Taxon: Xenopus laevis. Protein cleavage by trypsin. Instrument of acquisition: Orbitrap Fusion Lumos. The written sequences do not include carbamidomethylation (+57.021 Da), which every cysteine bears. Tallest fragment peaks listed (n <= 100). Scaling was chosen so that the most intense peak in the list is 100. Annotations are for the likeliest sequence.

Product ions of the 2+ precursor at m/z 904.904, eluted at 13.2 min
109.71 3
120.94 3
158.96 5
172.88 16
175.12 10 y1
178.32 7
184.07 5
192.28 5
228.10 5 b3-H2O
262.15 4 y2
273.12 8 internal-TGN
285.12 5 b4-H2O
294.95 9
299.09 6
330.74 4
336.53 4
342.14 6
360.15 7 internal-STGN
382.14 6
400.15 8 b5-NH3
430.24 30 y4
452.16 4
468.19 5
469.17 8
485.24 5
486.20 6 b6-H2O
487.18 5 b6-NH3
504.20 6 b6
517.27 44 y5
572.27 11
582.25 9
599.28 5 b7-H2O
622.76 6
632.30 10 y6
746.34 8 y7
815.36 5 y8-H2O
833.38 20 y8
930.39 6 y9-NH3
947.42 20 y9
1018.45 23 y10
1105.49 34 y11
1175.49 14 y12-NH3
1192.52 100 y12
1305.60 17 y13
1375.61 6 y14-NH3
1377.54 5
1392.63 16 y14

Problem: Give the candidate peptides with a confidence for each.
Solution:
* GSTGNSISSANSNDSPASR (prob. 99%)

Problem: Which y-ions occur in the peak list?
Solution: y1, y2, y4, y5, y6, y7, y8, y9, y10, y11, y12, y13 and y14.

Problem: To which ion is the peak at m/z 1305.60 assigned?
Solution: m/z 1305.60 is due to y13, that is, the last 13 residues (ISSANSNDSPASR), charge 1+.

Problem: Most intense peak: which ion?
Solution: m/z 1192.52: y12, the last 12 residues (SSANSNDSPASR), charge 1+.